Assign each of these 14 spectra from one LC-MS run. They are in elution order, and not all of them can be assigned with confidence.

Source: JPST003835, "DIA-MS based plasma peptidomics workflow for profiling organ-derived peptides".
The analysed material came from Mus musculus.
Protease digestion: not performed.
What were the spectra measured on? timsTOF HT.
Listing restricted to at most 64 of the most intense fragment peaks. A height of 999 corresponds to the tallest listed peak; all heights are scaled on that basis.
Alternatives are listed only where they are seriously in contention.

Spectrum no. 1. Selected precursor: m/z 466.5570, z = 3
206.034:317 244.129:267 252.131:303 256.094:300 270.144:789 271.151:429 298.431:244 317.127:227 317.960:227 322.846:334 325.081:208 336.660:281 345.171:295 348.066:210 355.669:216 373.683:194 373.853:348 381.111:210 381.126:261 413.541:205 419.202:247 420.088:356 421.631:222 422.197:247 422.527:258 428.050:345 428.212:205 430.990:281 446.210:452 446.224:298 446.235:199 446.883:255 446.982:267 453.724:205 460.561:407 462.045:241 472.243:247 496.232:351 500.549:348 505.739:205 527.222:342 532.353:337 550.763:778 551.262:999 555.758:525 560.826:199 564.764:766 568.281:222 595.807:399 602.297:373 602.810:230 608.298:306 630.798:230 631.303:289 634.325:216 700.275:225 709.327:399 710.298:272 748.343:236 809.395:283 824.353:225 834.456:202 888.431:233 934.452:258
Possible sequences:
1) HGPPGKDGTSGHPGP [almost certain]
Peaks accounted for: 270.144 -> y(3), 336.660 -> b(7)-NH3++, 345.171 -> b(7)++, 373.683 -> b(8)++, 428.212 -> b(5)-H2O, 446.210 -> b(5), 460.561 -> parent-H2O+++, 496.232 -> b(11)++, 551.262 -> y(6), 555.758 -> b(12)-H2O++, 564.764 -> b(12)++, 602.297 -> y(13)++, 630.798 -> y(14)++, 631.303 -> y(14)++ M+1, 709.327 -> y(8), 824.353 -> y(9), 934.452 -> b(10)

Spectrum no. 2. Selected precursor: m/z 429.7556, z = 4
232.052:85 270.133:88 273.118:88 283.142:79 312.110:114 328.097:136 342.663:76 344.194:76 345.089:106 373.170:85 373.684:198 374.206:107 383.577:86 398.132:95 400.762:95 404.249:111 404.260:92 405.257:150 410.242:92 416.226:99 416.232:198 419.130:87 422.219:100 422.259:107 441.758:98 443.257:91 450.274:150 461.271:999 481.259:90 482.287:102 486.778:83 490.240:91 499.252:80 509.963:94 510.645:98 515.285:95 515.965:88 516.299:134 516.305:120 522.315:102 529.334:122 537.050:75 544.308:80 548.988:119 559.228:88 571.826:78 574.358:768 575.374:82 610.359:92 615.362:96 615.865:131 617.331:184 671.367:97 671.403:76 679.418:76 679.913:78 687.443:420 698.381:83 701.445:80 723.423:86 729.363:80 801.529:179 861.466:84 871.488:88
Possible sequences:
1) AVTSKGDKELLIGKEK [almost certain]
Peaks accounted for: 373.170 -> int(DKE), 374.206 -> int(TSKG), 400.762 -> y(7)++, 404.249 -> y(3), 443.257 -> y(4)-H2O, 461.271 -> y(4), 482.287 -> y(13)+++, 515.285 -> b(10)++, 515.965 -> y(14)+++, 516.299 -> y(14)+++ M+1, 529.334 -> y(9)++, 544.308 -> b(6), 548.988 -> y(15)+++, 571.826 -> b(11)++, 574.358 -> y(5), 615.362 -> y(11)++, 615.865 -> y(11)++ M+1, 679.418 -> y(12)++, 679.913 -> y(12)++ M+1, 687.443 -> y(6)

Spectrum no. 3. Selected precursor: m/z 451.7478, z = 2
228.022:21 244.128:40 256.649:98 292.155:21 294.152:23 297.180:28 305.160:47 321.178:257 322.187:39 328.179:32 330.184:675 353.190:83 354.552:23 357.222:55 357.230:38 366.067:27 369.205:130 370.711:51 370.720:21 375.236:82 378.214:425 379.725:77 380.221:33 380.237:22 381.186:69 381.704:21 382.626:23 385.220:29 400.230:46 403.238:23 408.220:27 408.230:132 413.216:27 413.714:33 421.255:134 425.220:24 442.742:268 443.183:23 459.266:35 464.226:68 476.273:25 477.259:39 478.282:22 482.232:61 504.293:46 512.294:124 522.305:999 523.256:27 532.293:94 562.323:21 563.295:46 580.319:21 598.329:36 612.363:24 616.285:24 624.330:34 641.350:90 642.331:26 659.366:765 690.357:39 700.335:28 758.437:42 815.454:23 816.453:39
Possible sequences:
1) SGVHTVRF [almost certain]
Peaks accounted for: 244.128 -> b(3), 305.160 -> y(2)-NH3, 321.178 -> y(5)-H2O++, 322.187 -> y(2), 330.184 -> y(5)++, 353.190 -> a(4), 357.222 -> int(TVR), 369.205 -> b(7)++, 370.711 -> y(6)-H2O++, 379.725 -> y(6)++, 381.186 -> b(4), 408.230 -> y(7)++, 421.255 -> y(3), 442.742 -> parent-H2O++, 464.226 -> b(5)-H2O, 482.232 -> b(5), 504.293 -> y(4)-H2O, 522.305 -> y(4), 563.295 -> b(6)-H2O, 641.350 -> y(5)-H2O, 642.331 -> y(5)-NH3, 659.366 -> y(5), 758.437 -> y(6), 815.454 -> y(7)

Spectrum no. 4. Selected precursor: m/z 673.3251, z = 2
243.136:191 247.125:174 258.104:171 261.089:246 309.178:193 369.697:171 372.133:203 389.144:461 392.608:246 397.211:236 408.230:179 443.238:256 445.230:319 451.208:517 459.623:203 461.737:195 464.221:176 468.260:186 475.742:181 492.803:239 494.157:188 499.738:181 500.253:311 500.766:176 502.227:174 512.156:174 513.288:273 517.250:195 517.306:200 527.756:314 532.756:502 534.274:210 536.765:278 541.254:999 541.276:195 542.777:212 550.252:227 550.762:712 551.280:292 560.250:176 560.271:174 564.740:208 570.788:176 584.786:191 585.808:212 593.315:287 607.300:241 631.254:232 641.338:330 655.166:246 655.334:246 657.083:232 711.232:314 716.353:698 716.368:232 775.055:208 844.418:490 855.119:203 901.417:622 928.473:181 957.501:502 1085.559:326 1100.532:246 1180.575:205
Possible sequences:
1) MEQLQRDPTLD [almost certain]
Peaks accounted for: 247.125 -> y(2), 261.089 -> b(2), 389.144 -> b(3), 445.230 -> y(4), 451.208 -> b(7)++, 499.738 -> b(8)++, 502.227 -> b(4), 534.274 -> y(9)-H2O++, 541.254 -> b(9)-H2O++, 550.252 -> b(9)++, 560.250 -> y(5), 716.353 -> y(6), 844.418 -> y(7), 901.417 -> b(7), 957.501 -> y(8), 1085.559 -> y(9)

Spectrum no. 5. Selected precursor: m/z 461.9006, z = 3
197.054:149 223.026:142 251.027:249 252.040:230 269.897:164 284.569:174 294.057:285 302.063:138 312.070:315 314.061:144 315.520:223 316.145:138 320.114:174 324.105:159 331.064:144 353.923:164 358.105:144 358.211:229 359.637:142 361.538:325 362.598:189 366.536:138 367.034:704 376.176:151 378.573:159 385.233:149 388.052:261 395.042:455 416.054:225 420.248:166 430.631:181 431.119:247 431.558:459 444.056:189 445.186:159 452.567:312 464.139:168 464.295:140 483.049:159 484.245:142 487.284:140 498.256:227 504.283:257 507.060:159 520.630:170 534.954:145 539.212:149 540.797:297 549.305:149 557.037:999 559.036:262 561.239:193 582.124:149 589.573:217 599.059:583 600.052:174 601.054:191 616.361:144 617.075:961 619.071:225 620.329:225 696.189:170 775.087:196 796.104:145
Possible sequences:
1) NDGLNHLDSLKGT [about even]
Peaks accounted for: 366.536 -> y(10)+++, 484.245 -> y(9)-NH3++, 487.284 -> y(5)-H2O, 540.797 -> y(10)-NH3++, 549.305 -> y(10)++, 620.329 -> y(6)

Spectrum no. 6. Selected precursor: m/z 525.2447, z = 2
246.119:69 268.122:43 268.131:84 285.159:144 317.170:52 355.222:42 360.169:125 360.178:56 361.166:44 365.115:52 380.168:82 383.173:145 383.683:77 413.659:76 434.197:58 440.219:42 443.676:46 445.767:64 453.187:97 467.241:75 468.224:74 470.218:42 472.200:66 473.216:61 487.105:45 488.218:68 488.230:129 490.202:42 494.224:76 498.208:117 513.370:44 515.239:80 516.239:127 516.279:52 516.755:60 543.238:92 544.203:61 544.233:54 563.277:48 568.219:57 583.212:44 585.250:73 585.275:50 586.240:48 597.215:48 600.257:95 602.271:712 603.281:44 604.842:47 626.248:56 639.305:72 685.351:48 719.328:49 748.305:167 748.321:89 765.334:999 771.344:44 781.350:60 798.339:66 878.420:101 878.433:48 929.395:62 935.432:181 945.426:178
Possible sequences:
1) NGLYNQHGF [almost certain]
Peaks accounted for: 268.131 -> b(3)-NH3, 285.159 -> b(3), 360.169 -> y(3), 380.168 -> int(NQH), 383.173 -> y(6)++, 434.197 -> b(8)-NH3++, 468.224 -> y(8)++, 470.218 -> y(4)-H2O, 488.230 -> y(4), 516.239 -> parent-H2O++, 543.238 -> int(YNQH), 585.250 -> y(5)-NH3, 602.271 -> y(5), 748.305 -> y(6)-NH3, 765.334 -> y(6), 878.420 -> y(7), 935.432 -> y(8)

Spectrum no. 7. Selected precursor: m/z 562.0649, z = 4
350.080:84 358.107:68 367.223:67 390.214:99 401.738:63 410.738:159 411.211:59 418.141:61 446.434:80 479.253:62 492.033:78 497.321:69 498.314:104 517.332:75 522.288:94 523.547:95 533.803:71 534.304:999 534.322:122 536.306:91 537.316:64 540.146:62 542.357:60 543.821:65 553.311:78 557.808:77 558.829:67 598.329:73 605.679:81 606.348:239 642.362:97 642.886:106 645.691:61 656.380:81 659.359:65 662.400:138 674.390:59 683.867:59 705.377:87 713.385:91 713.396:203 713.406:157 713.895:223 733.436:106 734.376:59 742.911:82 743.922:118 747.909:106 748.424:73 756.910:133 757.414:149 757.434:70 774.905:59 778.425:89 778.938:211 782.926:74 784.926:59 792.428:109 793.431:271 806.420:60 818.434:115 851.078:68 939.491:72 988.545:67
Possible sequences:
1) RLVQLAGTRESVDSAKPRVY [highly likely]
Peaks accounted for: 367.223 -> y(6)++, 401.738 -> y(7)-H2O++, 410.738 -> y(7)++, 497.321 -> b(4), 498.314 -> b(9)++, 534.304 -> y(4), 557.808 -> parent-NH3++++, 606.348 -> b(11)++, 659.359 -> y(18)+++, 662.400 -> y(5), 713.396 -> b(13)++, 713.895 -> b(13)++ M+1, 733.436 -> y(6), 747.909 -> b(14)-H2O++, 756.910 -> b(14)++, 757.414 -> b(14)++ M+1, 792.428 -> b(15)++, 818.434 -> y(15)++

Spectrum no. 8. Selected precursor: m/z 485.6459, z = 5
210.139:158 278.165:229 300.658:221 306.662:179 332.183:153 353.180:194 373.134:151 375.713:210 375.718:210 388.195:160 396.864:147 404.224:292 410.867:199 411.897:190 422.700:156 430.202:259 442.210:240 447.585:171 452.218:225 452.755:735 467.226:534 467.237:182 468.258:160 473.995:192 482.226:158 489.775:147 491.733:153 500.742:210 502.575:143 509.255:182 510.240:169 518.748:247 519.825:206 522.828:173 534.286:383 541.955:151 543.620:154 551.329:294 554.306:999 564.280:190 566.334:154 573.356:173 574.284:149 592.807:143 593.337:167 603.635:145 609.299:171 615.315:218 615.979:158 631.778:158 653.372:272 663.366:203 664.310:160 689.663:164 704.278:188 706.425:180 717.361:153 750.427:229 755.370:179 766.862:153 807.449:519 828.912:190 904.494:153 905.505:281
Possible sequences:
1) QLQDPWGHETKEAPGPVHLRE [highly likely]
Peaks accounted for: 353.180 -> b(3)-NH3, 375.718 -> y(6)++, 404.224 -> y(7)++, 452.755 -> y(8)++, 467.226 -> b(4)-H2O, 554.306 -> y(4), 564.280 -> b(5)-H2O, 653.372 -> y(5), 750.427 -> y(6), 807.449 -> y(7), 904.494 -> y(8)

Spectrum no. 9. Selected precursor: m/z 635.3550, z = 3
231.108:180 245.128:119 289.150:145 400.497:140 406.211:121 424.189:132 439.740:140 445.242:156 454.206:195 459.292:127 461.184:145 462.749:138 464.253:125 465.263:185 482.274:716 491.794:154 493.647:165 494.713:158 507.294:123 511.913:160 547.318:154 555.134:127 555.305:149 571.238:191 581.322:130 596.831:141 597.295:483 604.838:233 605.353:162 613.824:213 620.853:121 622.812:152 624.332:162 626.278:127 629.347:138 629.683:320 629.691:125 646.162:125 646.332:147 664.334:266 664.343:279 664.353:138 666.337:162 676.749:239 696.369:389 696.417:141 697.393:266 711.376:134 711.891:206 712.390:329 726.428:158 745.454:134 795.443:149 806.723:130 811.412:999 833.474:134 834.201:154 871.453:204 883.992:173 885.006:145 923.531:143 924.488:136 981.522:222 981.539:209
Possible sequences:
1) HTQSPIFLGKVVDPTHK [almost certain]
Peaks accounted for: 406.211 -> b(7)++, 445.242 -> int(SPIF), 454.206 -> b(4), 462.749 -> b(8)++, 464.253 -> y(4)-H2O, 482.274 -> y(4), 547.318 -> y(10)++, 555.305 -> b(10)++, 597.295 -> y(5), 604.838 -> b(11)++, 620.853 -> y(11)++, 629.347 -> parent-H2O+++, 629.683 -> parent-NH3+++, 646.332 -> b(6)-H2O, 664.343 -> b(6), 696.369 -> y(6), 711.891 -> b(13)++, 712.390 -> b(13)++ M+1, 795.443 -> y(7), 811.412 -> b(7), 833.474 -> y(15)++, 883.992 -> y(16)++, 923.531 -> y(8), 924.488 -> b(8), 981.522 -> b(9)

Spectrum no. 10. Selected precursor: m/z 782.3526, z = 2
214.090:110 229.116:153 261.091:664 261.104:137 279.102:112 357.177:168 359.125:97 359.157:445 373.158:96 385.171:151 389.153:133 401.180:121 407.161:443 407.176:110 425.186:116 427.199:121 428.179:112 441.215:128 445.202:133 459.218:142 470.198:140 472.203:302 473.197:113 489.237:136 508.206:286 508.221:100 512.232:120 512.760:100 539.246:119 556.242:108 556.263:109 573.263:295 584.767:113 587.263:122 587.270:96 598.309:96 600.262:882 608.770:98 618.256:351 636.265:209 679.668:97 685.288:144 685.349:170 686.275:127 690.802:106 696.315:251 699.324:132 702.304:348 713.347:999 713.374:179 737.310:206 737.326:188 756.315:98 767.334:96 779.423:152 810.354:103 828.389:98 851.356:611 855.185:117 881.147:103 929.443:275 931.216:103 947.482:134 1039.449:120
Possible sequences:
1) DLQDQINTQTQEM [almost certain]
Peaks accounted for: 229.116 -> b(2), 261.091 -> y(2)-H2O, 279.102 -> y(2), 357.177 -> b(3), 359.157 -> int(TQE), 389.153 -> y(3)-H2O, 407.161 -> y(3), 445.202 -> int(NTQT), 459.218 -> int(TQTQ), 472.203 -> b(4), 508.206 -> y(4), 600.262 -> b(5), 618.256 -> y(5)-H2O, 636.265 -> y(5), 685.349 -> a(6), 696.315 -> b(6)-NH3, 713.347 -> b(6), 737.310 -> y(6), 810.354 -> b(7)-NH3, 851.356 -> y(7)

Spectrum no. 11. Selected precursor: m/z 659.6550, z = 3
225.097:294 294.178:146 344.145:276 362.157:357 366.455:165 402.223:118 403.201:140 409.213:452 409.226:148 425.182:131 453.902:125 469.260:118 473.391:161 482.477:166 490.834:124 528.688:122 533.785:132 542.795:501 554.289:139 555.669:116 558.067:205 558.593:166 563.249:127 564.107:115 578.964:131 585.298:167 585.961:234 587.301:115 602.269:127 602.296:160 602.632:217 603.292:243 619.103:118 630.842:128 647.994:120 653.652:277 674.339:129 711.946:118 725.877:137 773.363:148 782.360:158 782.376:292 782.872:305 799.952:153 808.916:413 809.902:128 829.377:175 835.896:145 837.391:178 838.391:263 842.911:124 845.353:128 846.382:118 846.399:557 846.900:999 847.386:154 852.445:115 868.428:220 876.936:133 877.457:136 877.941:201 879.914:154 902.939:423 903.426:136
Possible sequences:
1) SHHPADFTPAVHASLDKF [highly likely]
Peaks accounted for: 225.097 -> b(2), 294.178 -> y(2), 344.145 -> b(3)-H2O, 362.157 -> b(3), 409.213 -> y(3), 533.785 -> y(10)-H2O++, 542.795 -> y(10)++, 653.652 -> parent-H2O+++, 868.428 -> y(16)-NH3++, 876.936 -> y(16)++

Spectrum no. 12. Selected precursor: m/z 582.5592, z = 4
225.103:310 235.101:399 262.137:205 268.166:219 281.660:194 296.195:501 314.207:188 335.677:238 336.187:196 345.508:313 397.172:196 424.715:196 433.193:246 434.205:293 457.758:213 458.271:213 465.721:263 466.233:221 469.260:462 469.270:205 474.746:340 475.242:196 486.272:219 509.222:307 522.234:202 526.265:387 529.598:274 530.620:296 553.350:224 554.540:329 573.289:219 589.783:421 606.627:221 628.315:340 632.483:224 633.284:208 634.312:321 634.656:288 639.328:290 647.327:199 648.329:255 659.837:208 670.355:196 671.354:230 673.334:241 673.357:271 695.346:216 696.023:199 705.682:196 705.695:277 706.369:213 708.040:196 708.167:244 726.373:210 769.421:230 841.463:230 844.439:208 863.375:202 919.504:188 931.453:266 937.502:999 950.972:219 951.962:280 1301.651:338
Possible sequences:
1) LVTLASHHPADFTPAVHASLDK [highly likely]
Peaks accounted for: 262.137 -> y(2), 268.166 -> int(PAV), 296.195 -> b(3)-H2O, 314.207 -> b(3), 335.677 -> y(6)++, 433.193 -> int(ASHH), 469.260 -> y(9)++, 634.312 -> y(18)+++, 670.355 -> y(6), 705.695 -> y(20)+++, 726.373 -> y(14)-NH3++, 769.421 -> y(7), 841.463 -> b(8)-H2O, 919.504 -> y(9)-H2O, 937.502 -> y(9), 950.972 -> y(18)++

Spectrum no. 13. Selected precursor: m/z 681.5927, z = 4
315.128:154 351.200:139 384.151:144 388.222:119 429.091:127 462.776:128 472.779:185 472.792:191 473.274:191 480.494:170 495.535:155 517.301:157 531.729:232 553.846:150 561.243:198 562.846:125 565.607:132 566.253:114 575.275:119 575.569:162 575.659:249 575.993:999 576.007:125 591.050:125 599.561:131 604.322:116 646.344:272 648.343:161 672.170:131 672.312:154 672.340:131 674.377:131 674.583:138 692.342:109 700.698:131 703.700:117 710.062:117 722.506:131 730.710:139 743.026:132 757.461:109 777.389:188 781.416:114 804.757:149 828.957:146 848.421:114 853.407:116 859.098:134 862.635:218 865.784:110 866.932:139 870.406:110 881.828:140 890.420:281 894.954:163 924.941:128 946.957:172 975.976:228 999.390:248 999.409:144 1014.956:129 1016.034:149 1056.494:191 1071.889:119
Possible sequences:
1) [Gln->pyro-Glu]-QDSGEVREDLRLPEGDLGKEIEQK [about even]
Peaks accounted for: 472.779 -> y(8)++, 517.301 -> y(4), 575.659 -> y(15)+++, 646.344 -> y(5), 890.420 -> b(16)++, 946.957 -> b(17)++, 999.409 -> b(9)

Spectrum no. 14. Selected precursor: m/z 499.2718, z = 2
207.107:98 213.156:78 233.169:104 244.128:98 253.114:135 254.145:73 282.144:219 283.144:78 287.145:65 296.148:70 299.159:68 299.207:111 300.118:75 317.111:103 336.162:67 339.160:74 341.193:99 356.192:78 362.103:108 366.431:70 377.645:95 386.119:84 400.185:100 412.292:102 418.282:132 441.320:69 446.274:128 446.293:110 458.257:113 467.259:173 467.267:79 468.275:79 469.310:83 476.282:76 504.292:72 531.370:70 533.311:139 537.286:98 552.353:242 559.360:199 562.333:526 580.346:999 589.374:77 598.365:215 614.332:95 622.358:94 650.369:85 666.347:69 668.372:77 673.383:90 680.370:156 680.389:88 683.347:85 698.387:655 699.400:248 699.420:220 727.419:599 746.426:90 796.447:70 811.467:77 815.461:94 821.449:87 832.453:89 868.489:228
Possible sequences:
1) EGLGKLFSF [almost certain]
Peaks accounted for: 253.114 -> y(2), 282.144 -> b(3)-H2O, 299.207 -> int(LGK), 400.185 -> y(3), 412.292 -> int(LGKL), 446.274 -> int(GKLF), 467.259 -> b(5)-H2O, 476.282 -> int(KLFS), 580.346 -> b(6)-H2O, 680.370 -> y(6)-H2O, 698.387 -> y(6), 811.467 -> y(7), 832.453 -> b(8), 868.489 -> y(8)